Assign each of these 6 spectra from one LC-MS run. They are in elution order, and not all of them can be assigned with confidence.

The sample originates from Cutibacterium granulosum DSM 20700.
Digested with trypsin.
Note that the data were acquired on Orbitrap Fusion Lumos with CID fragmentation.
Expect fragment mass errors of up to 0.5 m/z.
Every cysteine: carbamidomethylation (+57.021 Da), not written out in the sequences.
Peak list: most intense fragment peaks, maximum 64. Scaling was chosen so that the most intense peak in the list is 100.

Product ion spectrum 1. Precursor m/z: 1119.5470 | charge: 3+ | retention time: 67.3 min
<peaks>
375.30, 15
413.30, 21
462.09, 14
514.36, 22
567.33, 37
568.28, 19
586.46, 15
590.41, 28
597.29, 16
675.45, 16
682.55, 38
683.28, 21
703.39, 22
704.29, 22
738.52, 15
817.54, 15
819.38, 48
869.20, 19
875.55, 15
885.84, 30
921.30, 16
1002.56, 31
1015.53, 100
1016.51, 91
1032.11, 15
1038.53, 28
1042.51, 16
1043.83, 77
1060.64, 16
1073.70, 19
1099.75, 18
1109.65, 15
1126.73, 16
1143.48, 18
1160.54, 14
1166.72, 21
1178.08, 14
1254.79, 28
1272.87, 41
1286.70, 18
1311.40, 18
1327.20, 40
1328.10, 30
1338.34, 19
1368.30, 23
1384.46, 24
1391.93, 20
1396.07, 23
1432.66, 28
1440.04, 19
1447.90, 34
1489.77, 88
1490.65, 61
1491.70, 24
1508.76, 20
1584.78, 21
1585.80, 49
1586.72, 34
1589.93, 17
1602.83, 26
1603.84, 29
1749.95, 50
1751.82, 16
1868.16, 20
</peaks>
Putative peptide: AGVPHQINNAASLFSVFLGCEQPVHDYEGAK at M+1
Confidence: 0.98
Calculated mass: 3354.6092 Da; Cleavages seen: 18 of 30; Observed mass: 3355.619 Da (M+1 peak)
Labelled peaks:
<peaks>
375.30, 15 none
413.30, 21 none
462.09, 14 none
514.36, 22 none
567.33, 37 y5+
568.28, 19 none
586.46, 15 none
590.41, 28 b6+
597.29, 16 none
675.45, 16 a7+
682.55, 38 y6+
683.28, 21 none
703.39, 22 b7+
704.29, 22 none
738.52, 15 none
817.54, 15 b8+
819.38, 48 y7+
869.20, 19 none
875.55, 15 y15++
885.84, 30 none
921.30, 16 none
1002.56, 31 b10+
1015.53, 100 y9+
1016.51, 91 none
1032.11, 15 none
1038.53, 28 none
1042.51, 16 none
1043.83, 77 y28+++
1060.64, 16 none
1073.70, 19 b11+
1099.75, 18 none
1109.65, 15 none
1126.73, 16 none
1143.48, 18 y10+
1160.54, 14 b12+
1166.72, 21 none
1178.08, 14 none
1254.79, 28 none
1272.87, 41 y11+
1286.70, 18 none
1311.40, 18 none
1327.20, 40 y24++
1328.10, 30 none
1338.34, 19 none
1368.30, 23 none
1384.46, 24 none
1391.93, 20 none
1396.07, 23 none
1432.66, 28 y12+
1440.04, 19 none
1447.90, 34 y26++
1489.77, 88 y13+
1490.65, 61 y13+ M+1
1491.70, 24 none
1508.76, 20 none
1584.78, 21 y14-H2O+
1585.80, 49 y14-NH3+
1586.72, 34 y14-NH3+ M+1
1589.93, 17 none
1602.83, 26 y14+
1603.84, 29 y14+ M+1
1749.95, 50 y15+
1751.82, 16 none
1868.16, 20 none
</peaks>

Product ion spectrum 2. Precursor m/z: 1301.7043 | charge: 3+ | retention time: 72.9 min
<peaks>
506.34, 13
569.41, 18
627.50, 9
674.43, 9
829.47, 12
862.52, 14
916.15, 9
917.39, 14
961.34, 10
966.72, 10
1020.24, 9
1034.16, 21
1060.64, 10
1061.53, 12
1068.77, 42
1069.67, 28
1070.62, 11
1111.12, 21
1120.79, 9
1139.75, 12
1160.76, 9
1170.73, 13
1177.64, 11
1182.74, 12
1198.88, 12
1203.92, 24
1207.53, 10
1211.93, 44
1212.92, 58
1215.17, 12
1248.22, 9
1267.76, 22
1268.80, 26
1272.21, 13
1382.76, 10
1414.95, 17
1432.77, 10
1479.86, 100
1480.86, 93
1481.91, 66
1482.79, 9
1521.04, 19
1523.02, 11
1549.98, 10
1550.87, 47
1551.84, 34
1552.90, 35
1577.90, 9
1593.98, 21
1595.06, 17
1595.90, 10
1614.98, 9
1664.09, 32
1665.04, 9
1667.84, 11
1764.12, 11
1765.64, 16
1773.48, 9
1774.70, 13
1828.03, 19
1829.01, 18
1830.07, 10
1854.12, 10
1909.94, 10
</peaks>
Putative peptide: KLDPDGHVVVVTFWPHPLTVLAPDQAPALLCPLER at M+2
Confidence: 0.55
Alternative assignments: KLDPDGHVVVVTFWPHPLTVLAPDQ(deam)APALLCPLER at M+1 [0.35]
Observed mass: 3902.091 Da (M+2 peak)
Labelled peaks for the leading candidate:
<peaks>
506.34, 13 none
569.41, 18 b5+
627.50, 9 none
674.43, 9 y5+
829.47, 12 none
862.52, 14 b8+
916.15, 9 none
917.39, 14 none
961.34, 10 none
966.72, 10 none
1020.24, 9 none
1034.16, 21 none
1060.64, 10 b10+
1061.53, 12 none
1068.77, 42 y9+
1069.67, 28 y9+ M+1
1070.62, 11 none
1111.12, 21 none
1120.79, 9 none
1139.75, 12 y10+
1160.76, 9 none
1170.73, 13 none
1177.64, 11 none
1182.74, 12 none
1198.88, 12 none
1203.92, 24 none
1207.53, 10 none
1211.93, 44 b22++
1212.92, 58 none
1215.17, 12 none
1248.22, 9 none
1267.76, 22 y11+
1268.80, 26 none
1272.21, 13 none
1382.76, 10 y12+
1414.95, 17 none
1432.77, 10 none
1479.86, 100 y13+
1480.86, 93 y13+ M+1
1481.91, 66 none
1482.79, 9 none
1521.04, 19 none
1523.02, 11 none
1549.98, 10 none
1550.87, 47 y14+
1551.84, 34 y14+ M+1
1552.90, 35 none
1577.90, 9 none
1593.98, 21 b14+
1595.06, 17 b14+ M+1
1595.90, 10 none
1614.98, 9 none
1664.09, 32 y15+
1665.04, 9 y15+ M+1
1667.84, 11 none
1764.12, 11 y32-H2O++
1765.64, 16 none
1773.48, 9 none
1774.70, 13 none
1828.03, 19 b16+
1829.01, 18 b16+ M+1
1830.07, 10 none
1854.12, 10 none
1909.94, 10 none
</peaks>

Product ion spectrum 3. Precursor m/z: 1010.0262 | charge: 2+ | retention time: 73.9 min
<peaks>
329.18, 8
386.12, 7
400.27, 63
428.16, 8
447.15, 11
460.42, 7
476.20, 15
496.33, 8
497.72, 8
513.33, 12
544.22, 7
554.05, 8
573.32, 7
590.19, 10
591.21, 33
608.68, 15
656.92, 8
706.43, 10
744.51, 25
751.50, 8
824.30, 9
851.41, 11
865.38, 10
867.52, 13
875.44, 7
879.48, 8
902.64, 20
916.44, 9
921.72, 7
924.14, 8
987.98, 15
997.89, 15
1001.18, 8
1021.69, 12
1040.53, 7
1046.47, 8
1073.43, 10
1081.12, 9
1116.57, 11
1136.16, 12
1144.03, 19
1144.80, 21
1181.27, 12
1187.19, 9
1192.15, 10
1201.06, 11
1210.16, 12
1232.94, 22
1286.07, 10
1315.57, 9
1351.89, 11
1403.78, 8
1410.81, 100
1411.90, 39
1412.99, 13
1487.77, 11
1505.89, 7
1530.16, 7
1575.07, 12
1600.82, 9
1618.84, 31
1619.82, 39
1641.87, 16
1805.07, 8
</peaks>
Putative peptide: SQGMGFPAVQLM(ox)ELIPGVK at M+1
Confidence: 0.85
Calculated mass: 2017.0377 Da; Cleavages seen: 5 of 18; Observed mass: 2018.038 Da (M+1 peak)
Labelled peaks:
<peaks>
329.18, 8 none
386.12, 7 b4-H2O+
400.27, 63 y4+
428.16, 8 none
447.15, 11 none
460.42, 7 none
476.20, 15 none
496.33, 8 y5-NH3+
497.72, 8 none
513.33, 12 y5+
544.22, 7 none
554.05, 8 none
573.32, 7 none
590.19, 10 b6-H2O+
591.21, 33 b6-NH3+
608.68, 15 none
656.92, 8 none
706.43, 10 none
744.51, 25 none
751.50, 8 none
824.30, 9 none
851.41, 11 none
865.38, 10 none
867.52, 13 none
875.44, 7 b9+
879.48, 8 none
902.64, 20 y8+
916.44, 9 none
921.72, 7 none
924.14, 8 none
987.98, 15 none
997.89, 15 none
1001.18, 8 none
1021.69, 12 none
1040.53, 7 none
1046.47, 8 none
1073.43, 10 none
1081.12, 9 none
1116.57, 11 b11+
1136.16, 12 none
1144.03, 19 none
1144.80, 21 none
1181.27, 12 none
1187.19, 9 none
1192.15, 10 none
1201.06, 11 none
1210.16, 12 none
1232.94, 22 none
1286.07, 10 none
1315.57, 9 none
1351.89, 11 none
1403.78, 8 none
1410.81, 100 y13+
1411.90, 39 y13+ M+1
1412.99, 13 none
1487.77, 11 b14-H2O+
1505.89, 7 b14+
1530.16, 7 none
1575.07, 12 none
1600.82, 9 b15-H2O+
1618.84, 31 b15+
1619.82, 39 none
1641.87, 16 none
1805.07, 8 none
</peaks>

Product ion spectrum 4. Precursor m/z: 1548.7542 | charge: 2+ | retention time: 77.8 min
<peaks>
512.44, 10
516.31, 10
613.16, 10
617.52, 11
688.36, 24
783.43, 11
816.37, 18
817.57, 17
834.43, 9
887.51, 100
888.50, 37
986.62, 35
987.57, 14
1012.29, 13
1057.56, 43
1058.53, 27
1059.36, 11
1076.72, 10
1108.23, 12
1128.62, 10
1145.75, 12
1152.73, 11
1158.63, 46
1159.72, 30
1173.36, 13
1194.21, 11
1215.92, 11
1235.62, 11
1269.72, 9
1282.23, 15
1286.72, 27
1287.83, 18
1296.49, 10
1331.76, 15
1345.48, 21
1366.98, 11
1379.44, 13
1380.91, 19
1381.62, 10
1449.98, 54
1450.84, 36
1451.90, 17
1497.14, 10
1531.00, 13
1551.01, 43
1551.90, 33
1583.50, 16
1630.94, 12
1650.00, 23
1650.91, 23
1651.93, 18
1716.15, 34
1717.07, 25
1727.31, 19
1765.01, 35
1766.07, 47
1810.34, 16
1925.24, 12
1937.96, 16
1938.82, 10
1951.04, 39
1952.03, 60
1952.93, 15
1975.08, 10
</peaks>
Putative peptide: GEAYLNDAPTLWDVTYQTAVAQAELEAR at M+1
Confidence: 0.90
Alternative assignments: GEAYLNDAPTLWDVTYQ(deam)TAVAQAELEAR [0.05]
Calculated mass: 3094.4884 Da; Cleavages seen: 13 of 27; Protein match: Valine--tRNA ligase (valS, A0A9X5LTV8); Organism: Cutibacterium granulosum; Observed mass: 3095.494 Da (M+1 peak)
Labelled peaks for the leading candidate:
<peaks>
512.44, 10 none
516.31, 10 b5-H2O+
613.16, 10 none
617.52, 11 y5+
688.36, 24 y6+
783.43, 11 none
816.37, 18 y7+ or b8-H2O+
817.57, 17 none
834.43, 9 b8+
887.51, 100 y8+
888.50, 37 y8+ M+1
986.62, 35 y9+
987.57, 14 y9+ M+1
1012.29, 13 none
1057.56, 43 y10+
1058.53, 27 y10+ M+1
1059.36, 11 none
1076.72, 10 none
1108.23, 12 none
1128.62, 10 b11-NH3+
1145.75, 12 b11+
1152.73, 11 none
1158.63, 46 y11+
1159.72, 30 y11+ M+1
1173.36, 13 none
1194.21, 11 none
1215.92, 11 none
1235.62, 11 none
1269.72, 9 y12-NH3+
1282.23, 15 none
1286.72, 27 y12+
1287.83, 18 y12+ M+1
1296.49, 10 none
1331.76, 15 b12+
1345.48, 21 none
1366.98, 11 none
1379.44, 13 none
1380.91, 19 none
1381.62, 10 none
1449.98, 54 y13+
1450.84, 36 y13+ M+1
1451.90, 17 none
1497.14, 10 none
1531.00, 13 none
1551.01, 43 y14+
1551.90, 33 y14+ M+1
1583.50, 16 none
1630.94, 12 none
1650.00, 23 y15+
1650.91, 23 y15+ M+1
1651.93, 18 none
1716.15, 34 none
1717.07, 25 none
1727.31, 19 none
1765.01, 35 y16+
1766.07, 47 none
1810.34, 16 none
1925.24, 12 none
1937.96, 16 b17+
1938.82, 10 b17+ M+1
1951.04, 39 y17+
1952.03, 60 none
1952.93, 15 none
1975.08, 10 none
</peaks>

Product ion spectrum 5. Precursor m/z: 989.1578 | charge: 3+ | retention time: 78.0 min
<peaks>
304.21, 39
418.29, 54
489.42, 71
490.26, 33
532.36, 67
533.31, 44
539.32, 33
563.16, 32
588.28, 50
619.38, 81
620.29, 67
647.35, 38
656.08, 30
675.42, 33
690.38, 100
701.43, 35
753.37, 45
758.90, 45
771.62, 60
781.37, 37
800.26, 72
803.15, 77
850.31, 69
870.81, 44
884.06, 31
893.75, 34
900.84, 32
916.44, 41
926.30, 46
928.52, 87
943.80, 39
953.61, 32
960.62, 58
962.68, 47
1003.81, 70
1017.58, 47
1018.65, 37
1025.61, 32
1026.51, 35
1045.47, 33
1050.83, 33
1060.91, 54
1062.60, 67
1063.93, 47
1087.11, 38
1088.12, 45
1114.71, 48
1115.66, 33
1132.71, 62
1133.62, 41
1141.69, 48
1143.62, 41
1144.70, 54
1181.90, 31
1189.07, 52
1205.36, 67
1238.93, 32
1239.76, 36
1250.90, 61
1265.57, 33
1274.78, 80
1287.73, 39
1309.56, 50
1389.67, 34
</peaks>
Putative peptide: LSPSFPSQGELSQAMDGVATCVLVAAAEK at M+2
Confidence: 0.45
Alternative assignments: LSPSFPSQGELSQ(deam)AMDGVATCVLVAAAEK at M+1 [0.35]; LSPSFPSQ(deam)GELSQAMDGVATCVLVAAAEK at M+1 [0.05]
Protein match: Aminotransferase (H641_09320, U1GA28); Organism: Cutibacterium granulosum; Observed mass: 2964.452 Da (M+2 peak)
Labelled peaks for the leading candidate:
<peaks>
304.21, 39 none
418.29, 54 y4+
489.42, 71 y5+
490.26, 33 none
532.36, 67 b5+
533.31, 44 none
539.32, 33 none
563.16, 32 none
588.28, 50 y6+
619.38, 81 none
620.29, 67 none
647.35, 38 none
656.08, 30 none
675.42, 33 none
690.38, 100 none
701.43, 35 y7+
753.37, 45 none
758.90, 45 none
771.62, 60 none
781.37, 37 none
800.26, 72 none
803.15, 77 none
850.31, 69 none
870.81, 44 none
884.06, 31 none
893.75, 34 none
900.84, 32 none
916.44, 41 b18++
926.30, 46 none
928.52, 87 none
943.80, 39 none
953.61, 32 none
960.62, 58 y9+
962.68, 47 none
1003.81, 70 none
1017.58, 47 none
1018.65, 37 none
1025.61, 32 none
1026.51, 35 none
1045.47, 33 none
1050.83, 33 none
1060.91, 54 y21++
1062.60, 67 none
1063.93, 47 none
1087.11, 38 none
1088.12, 45 none
1114.71, 48 none
1115.66, 33 none
1132.71, 62 y11+
1133.62, 41 y11+ M+1
1141.69, 48 none
1143.62, 41 b11+
1144.70, 54 none
1181.90, 31 none
1189.07, 52 none
1205.36, 67 none
1238.93, 32 none
1239.76, 36 none
1250.90, 61 none
1265.57, 33 none
1274.78, 80 none
1287.73, 39 none
1309.56, 50 b26++
1389.67, 34 none
</peaks>

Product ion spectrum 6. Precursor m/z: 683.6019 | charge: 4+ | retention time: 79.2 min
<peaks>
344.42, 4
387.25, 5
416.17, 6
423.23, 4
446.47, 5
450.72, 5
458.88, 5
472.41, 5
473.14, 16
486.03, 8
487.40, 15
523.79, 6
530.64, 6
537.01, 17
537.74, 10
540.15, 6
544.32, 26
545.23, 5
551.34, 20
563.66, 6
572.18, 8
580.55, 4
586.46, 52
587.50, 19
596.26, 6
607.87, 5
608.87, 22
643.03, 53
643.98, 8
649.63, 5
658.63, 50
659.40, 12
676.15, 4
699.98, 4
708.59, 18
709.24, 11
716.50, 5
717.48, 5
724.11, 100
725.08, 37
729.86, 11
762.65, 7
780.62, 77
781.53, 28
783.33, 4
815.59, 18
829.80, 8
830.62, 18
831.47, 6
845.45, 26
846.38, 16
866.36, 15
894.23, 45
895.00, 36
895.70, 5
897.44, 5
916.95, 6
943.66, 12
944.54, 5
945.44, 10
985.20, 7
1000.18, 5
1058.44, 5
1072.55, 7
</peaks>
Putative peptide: MREIADEVGAVLMVDMAHFAGLVAGK at M+1
Confidence: 0.99
Calculated mass: 2729.3703 Da; Cleavages seen: 13 of 25; Protein match: Serine hydroxymethyltransferase (glyA, U1FBK2); Organism: Cutibacterium granulosum; Observed mass: 2730.378 Da (M+1 peak)
Labelled peaks:
<peaks>
344.42, 4 none
387.25, 5 none
416.17, 6 none
423.23, 4 none
446.47, 5 none
450.72, 5 none
458.88, 5 none
472.41, 5 none
473.14, 16 b8++
486.03, 8 y10++
487.40, 15 y5+
523.79, 6 none
530.64, 6 none
537.01, 17 b10++
537.74, 10 none
540.15, 6 none
544.32, 26 y6+
545.23, 5 y6+ M+1
551.34, 20 y11++
563.66, 6 none
572.18, 8 none
580.55, 4 none
586.46, 52 b11++
587.50, 19 none
596.26, 6 none
607.87, 5 none
608.87, 22 y12++
643.03, 53 b12++
643.98, 8 none
649.63, 5 none
658.63, 50 y13++
659.40, 12 none
676.15, 4 none
699.98, 4 none
708.59, 18 b13++
709.24, 11 none
716.50, 5 b6+
717.48, 5 none
724.11, 100 y14++
725.08, 37 none
729.86, 11 b20+++
762.65, 7 y8+
780.62, 77 y15++
781.53, 28 none
783.33, 4 none
815.59, 18 b15++
829.80, 8 none
830.62, 18 none
831.47, 6 none
845.45, 26 b7+
846.38, 16 b7+ M+1
866.36, 15 none
894.23, 45 y18++
895.00, 36 none
895.70, 5 none
897.44, 5 none
916.95, 6 none
943.66, 12 y19++
944.54, 5 none
945.44, 10 none
985.20, 7 b18++
1000.18, 5 none
1058.44, 5 none
1072.55, 7 b10+
</peaks>